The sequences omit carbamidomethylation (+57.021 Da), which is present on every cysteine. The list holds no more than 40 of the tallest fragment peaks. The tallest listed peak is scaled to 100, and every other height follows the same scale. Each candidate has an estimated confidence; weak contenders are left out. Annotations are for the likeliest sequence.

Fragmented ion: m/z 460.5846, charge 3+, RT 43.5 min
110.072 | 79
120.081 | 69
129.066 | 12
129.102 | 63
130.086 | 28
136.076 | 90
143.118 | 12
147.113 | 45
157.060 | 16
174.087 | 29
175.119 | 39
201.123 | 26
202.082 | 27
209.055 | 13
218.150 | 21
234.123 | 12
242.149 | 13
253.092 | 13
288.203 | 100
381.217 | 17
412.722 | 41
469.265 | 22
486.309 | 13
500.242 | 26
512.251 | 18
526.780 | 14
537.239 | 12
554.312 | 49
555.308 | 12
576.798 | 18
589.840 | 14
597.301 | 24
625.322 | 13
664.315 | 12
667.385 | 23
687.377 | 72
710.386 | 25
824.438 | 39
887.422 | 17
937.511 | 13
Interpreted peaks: [(175.119, "y1 +R"), (288.203, "y2 +L"), (687.377, "y6"), (824.438, "y7 +H"), (412.722, "y7++"), (937.511, "y8 +L"), (469.265, "y8++"), (554.312, "y10++ +AV"), (589.840, "y11++ +A"), (202.082, "b2 +NS"), (500.242, "y4-NH3"), (174.087, "a2"), (242.149, "int. AAV"), (110.072, "immonium H")]
Peptide: NSAAVLHGINDLR 99%
Modified residues: none | Chemical formula: C58H98N20O19 | Theoretical neutral mass: 1378.7317 Da | Mass error: +0.2 ppm | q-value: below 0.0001 | Observed mass: 1378.732 Da

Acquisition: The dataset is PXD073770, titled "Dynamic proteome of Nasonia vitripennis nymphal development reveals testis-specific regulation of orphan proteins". The sample material stems from Nasonia vitripennis. Digestion was done with trypsin. Run on Q Exactive HF.